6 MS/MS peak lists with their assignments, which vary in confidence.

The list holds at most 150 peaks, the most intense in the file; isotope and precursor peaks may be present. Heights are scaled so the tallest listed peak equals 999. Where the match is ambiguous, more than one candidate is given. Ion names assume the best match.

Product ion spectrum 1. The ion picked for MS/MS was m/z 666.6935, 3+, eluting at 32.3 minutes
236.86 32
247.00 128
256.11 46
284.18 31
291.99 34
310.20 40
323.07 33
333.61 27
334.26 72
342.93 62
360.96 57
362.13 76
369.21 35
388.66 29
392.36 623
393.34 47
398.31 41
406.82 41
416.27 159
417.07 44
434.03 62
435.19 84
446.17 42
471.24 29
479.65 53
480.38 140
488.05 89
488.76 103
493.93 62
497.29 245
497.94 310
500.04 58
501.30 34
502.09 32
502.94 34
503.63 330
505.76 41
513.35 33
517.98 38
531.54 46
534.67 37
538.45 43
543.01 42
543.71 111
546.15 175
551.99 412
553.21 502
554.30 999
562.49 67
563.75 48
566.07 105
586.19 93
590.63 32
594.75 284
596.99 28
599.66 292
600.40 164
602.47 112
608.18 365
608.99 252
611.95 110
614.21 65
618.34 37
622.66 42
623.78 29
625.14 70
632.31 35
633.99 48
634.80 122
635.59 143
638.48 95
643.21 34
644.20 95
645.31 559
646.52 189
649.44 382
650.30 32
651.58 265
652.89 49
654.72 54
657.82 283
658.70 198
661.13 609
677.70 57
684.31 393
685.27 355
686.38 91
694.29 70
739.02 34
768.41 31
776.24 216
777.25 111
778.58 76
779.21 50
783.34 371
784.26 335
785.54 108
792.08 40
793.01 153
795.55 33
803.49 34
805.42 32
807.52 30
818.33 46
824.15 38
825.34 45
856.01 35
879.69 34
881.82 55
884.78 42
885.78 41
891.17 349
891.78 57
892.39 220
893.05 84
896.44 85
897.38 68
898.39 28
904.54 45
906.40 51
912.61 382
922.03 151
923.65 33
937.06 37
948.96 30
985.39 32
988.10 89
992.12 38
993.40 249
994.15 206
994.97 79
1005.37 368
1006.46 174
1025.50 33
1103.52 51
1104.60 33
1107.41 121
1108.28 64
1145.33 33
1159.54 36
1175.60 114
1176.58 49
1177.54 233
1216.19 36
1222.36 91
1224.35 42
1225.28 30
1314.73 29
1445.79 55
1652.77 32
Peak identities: 392.36: y_6^2 or b_1, 416.27: y_3, 417.07: y_3+i, 471.24: b_2-18, 497.29: y_8^2, 503.63: b_7^2, 546.15: b_3, 551.99: b_8^2, 553.21: y_4, 554.30: y_9^2, 608.18: b_9^2, 611.95: y_10^2, 645.31: b_4, 657.82: b_10^2, 684.31: y_5, 776.24: b_5, 777.25: b_5+i, 783.34: y_6, 896.44: y_7, 912.61: b_14^2, 993.40: y_8, 1005.37: b_7, 1006.46: b_7+i, 1107.41: y_9, 1108.28: y_9+i, 1314.73: b_10, 1445.79: b_11
Possible peptides:
1) [TMTpro]-SPGVMDNPLVMHQLR, high

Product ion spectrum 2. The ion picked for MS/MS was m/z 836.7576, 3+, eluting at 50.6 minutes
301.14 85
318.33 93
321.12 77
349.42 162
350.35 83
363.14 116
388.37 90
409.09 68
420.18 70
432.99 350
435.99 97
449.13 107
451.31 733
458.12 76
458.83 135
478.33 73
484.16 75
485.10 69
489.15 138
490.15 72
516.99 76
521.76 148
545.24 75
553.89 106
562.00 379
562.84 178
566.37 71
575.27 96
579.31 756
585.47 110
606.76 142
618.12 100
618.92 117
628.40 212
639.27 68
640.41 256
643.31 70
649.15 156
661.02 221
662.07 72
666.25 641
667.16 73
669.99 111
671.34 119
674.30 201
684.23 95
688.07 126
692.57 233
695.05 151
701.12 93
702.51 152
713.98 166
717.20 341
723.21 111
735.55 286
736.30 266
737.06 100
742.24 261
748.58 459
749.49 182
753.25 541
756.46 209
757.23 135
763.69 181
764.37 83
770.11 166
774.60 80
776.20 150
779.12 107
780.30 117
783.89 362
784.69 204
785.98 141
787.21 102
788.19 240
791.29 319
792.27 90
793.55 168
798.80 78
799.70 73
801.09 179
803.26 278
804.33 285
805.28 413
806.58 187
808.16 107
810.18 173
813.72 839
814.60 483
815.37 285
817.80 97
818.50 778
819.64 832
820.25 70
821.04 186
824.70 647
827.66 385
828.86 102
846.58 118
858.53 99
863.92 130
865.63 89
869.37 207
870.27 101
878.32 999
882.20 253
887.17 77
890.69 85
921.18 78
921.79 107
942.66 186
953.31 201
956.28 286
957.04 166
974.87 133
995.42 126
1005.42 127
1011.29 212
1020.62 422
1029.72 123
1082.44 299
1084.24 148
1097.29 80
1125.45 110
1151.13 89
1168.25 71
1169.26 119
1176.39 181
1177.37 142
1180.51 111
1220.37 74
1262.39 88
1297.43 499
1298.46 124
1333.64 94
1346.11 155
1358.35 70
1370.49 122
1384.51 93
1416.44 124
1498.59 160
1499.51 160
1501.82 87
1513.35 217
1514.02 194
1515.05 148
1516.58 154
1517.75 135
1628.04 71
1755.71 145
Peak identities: 432.99: b_1, 451.31: y_1, 579.31: y_2, 643.31: b_2-18, 649.15: b_7^2 or y_3-17, 666.25: y_3, 667.16: y_3+i, 713.98: y_10^2, 736.30: y_4-17, 753.25: y_4, 813.72: b_10^2, 878.32: b_11^2, 882.20: y_5, 921.79: b_12^2, 953.31: b_4, 995.42: y_6, 1020.62: b_14-18^2, 1082.44: b_5, 1297.43: b_7, 1298.46: b_7+i, 1384.51: b_8, 1755.71: b_11
Possible peptides:
1) [TMTpro]-QK[Succinyl]YEESQSELESSQK[TMTpro], high

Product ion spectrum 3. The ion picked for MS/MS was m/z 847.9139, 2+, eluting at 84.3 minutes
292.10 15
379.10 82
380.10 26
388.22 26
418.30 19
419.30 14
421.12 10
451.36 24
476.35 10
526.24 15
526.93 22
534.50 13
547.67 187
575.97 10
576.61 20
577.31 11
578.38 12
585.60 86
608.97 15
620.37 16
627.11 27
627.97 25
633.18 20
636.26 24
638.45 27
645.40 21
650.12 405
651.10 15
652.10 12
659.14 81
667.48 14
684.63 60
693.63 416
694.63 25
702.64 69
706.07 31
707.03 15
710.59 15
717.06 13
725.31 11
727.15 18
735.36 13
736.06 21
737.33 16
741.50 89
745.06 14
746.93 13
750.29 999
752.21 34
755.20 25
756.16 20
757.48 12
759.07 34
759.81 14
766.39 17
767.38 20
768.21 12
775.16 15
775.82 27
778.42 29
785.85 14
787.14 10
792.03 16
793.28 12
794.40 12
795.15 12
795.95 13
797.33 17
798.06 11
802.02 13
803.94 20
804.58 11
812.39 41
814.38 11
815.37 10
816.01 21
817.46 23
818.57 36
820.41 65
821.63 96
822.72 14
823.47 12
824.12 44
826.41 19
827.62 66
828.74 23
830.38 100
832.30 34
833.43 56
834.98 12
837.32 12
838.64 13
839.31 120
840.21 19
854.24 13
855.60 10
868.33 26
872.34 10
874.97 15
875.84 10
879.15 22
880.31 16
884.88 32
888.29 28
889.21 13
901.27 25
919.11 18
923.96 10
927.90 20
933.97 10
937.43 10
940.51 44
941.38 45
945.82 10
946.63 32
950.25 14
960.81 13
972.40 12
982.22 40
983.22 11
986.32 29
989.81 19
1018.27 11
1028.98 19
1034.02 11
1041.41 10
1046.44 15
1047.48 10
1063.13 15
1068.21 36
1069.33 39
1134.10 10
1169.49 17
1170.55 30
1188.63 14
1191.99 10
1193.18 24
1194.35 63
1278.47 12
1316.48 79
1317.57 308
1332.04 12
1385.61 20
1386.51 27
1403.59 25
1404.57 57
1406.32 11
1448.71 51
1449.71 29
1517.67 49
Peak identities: 379.10: y_3, 380.10: y_3+i, 627.11: y_5, 755.20: y_6, 940.51: b_5, 1316.48: b_8, 1385.61: b_9-18, 1386.51: b_9-17, 1403.59: b_9
Possible peptides:
1) [TMTpro]-LC[Carbamidomethyl]QSFQTFSIC[Carbamidomethyl], moderate

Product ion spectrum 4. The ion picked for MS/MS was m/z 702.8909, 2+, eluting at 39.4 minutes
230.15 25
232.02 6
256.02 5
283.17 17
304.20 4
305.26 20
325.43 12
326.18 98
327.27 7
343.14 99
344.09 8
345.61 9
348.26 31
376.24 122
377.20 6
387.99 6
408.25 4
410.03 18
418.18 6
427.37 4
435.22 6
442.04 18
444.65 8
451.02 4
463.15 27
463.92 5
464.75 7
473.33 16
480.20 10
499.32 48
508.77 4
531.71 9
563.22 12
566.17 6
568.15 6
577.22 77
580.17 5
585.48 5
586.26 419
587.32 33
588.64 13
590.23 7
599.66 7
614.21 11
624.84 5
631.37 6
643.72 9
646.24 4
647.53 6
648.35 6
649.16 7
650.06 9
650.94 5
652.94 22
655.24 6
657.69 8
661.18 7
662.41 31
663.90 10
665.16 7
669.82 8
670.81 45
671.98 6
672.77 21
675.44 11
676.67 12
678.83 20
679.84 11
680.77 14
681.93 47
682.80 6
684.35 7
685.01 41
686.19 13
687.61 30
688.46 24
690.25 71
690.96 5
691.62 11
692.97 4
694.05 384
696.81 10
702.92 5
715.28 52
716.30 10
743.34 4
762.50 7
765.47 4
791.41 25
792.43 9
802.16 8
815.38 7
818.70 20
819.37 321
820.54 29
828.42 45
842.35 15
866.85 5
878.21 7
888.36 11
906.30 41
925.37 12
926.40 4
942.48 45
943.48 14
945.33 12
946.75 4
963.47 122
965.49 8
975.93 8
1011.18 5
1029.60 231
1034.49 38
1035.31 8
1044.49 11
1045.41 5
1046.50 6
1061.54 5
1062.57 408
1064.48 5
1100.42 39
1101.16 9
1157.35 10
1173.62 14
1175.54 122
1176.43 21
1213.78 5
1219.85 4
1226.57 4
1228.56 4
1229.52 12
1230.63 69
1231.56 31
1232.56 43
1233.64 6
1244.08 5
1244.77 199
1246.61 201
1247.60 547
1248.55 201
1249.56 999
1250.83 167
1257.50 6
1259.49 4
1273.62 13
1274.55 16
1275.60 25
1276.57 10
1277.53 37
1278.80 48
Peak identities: 326.18: y_3-17, 343.14: y_3, 348.26: a_1, 376.24: b_1, 377.20: b_1+i, 499.32: y_5, 577.22: b_3, 586.26: y_6, 587.32: y_6+i, 662.41: a_4, 690.25: b_4, 694.05: precursor-18^2, 715.28: y_7, 716.30: y_7+i, 791.41: a_5, 819.37: b_5, 820.54: b_5+i, 828.42: y_8, 942.48: y_9, 943.48: y_9+i, 963.47: b_7, 1029.60: y_10, 1034.49: a_8, 1062.57: b_8, 1230.63: b_10, 1231.56: b_10+i
Possible peptides:
1) [TMTpro]-ASNLESGVPAR, very high

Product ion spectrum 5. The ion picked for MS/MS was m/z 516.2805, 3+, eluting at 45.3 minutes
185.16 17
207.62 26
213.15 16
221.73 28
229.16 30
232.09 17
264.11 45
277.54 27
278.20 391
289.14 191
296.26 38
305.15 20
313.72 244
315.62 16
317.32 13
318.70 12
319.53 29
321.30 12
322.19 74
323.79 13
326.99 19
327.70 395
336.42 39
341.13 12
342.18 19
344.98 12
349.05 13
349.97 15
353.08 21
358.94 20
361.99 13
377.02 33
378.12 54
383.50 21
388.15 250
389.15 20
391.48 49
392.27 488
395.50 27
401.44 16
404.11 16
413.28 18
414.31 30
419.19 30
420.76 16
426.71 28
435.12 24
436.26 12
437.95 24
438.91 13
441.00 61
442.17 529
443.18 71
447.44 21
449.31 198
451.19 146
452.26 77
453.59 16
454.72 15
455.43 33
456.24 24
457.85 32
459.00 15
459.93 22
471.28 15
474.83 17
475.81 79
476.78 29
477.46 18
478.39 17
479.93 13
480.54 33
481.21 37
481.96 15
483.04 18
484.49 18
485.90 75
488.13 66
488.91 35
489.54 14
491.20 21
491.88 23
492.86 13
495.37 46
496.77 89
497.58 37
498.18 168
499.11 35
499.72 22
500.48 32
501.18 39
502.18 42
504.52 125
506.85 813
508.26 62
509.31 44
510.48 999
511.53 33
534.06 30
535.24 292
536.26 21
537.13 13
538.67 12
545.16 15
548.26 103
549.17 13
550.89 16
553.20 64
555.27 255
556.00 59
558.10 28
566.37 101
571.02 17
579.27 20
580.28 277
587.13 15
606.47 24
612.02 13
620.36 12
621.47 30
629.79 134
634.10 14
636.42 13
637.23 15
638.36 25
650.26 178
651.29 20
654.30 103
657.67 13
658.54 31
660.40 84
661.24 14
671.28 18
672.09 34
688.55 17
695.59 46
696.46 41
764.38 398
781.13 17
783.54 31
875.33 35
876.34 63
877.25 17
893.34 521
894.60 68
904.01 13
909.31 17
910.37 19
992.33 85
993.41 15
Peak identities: 278.20: b_2^2, 289.14: y_3, 327.70: b_3^2, 388.15: y_4, 389.15: y_4+i, 392.27: b_4^2, 442.17: b_1, 443.18: b_1+i, 449.31: b_5^2, 496.77: y_9^2, 498.18: b_6-17^2 or b_6-18^2, 506.85: b_6^2, 510.48: precursor-18^3, 535.24: y_5, 536.26: y_5+i, 553.20: y_10^2, 555.27: b_2, 580.28: b_7^2, 629.79: b_8^2, 650.26: y_6, 651.29: y_6+i, 654.30: b_3, 764.38: y_7, 893.34: y_8, 992.33: y_9, 993.41: y_9+i
Possible peptides:
1) [TMTpro]-HLVENDFVGGR, very high

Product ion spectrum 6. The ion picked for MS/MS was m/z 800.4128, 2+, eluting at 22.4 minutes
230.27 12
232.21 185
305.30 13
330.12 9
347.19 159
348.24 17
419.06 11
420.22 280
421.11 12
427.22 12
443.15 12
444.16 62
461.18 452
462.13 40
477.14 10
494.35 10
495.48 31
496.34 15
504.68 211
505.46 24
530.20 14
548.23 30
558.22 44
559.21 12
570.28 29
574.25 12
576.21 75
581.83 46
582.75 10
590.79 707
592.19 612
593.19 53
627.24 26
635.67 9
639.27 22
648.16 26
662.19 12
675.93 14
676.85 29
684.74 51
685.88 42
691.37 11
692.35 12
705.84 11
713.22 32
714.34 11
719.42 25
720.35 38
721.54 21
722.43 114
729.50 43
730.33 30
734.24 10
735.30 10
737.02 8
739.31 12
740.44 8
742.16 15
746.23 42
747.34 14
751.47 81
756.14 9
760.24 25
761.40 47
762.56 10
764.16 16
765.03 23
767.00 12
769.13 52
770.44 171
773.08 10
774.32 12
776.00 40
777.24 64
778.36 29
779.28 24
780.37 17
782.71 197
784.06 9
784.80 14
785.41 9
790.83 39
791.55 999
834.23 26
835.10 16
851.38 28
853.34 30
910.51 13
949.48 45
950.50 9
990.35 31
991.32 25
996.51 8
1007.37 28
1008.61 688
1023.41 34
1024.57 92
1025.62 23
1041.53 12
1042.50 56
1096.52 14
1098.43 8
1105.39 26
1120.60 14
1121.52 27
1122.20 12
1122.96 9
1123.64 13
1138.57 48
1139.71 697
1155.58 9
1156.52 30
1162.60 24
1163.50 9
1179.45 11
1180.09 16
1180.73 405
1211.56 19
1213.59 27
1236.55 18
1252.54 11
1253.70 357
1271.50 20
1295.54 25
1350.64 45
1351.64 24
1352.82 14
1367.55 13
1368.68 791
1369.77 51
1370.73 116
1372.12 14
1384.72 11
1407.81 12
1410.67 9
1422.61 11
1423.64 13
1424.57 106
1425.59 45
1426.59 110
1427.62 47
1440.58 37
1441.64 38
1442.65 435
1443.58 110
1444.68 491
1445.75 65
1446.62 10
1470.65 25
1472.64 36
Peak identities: 232.21: y_2, 347.19: y_3, 420.22: b_1, 421.11: b_1+i, 444.16: y_4-17, 461.18: y_4, 462.13: y_4+i, 504.68: y_6^2, 558.22: y_5-18, 576.21: y_5, 590.79: y_8^2, 592.19: b_3, 593.19: b_3+i, 791.55: precursor-18^2, 1008.61: y_6, 1024.57: b_4, 1025.62: b_4+i, 1121.52: b_5-18, 1139.71: b_5, 1162.60: y_8-18, 1163.50: y_8-18+i, 1180.73: y_8, 1253.70: b_6, 1350.64: b_7-18, 1368.68: b_7, 1369.77: b_7+i
Possible peptides:
1) [TMTpro]-DGDK[TMTpro]N[Deamidated]NDGR, moderate
2) [TMTpro]-DGDK[TMTpro]NN[Deamidated]DGR, very low
Localization is not certain.

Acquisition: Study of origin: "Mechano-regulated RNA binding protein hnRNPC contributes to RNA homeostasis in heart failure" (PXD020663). This sample is of Homo sapiens origin. The study asks how extracellular matrix remodelling in heart failure changes the RNA-binding protein hnRNPC, its localisation to the sarcomeric Z-disk, and alternative splicing. The proteomics part uses hnRNPC immunoprecipitation and TMT-labelled quantitative proteomics. Proteolysis: trypsin. Setup: Orbitrap Fusion Lumos, CID. Expect fragment mass errors of up to 0.5 m/z.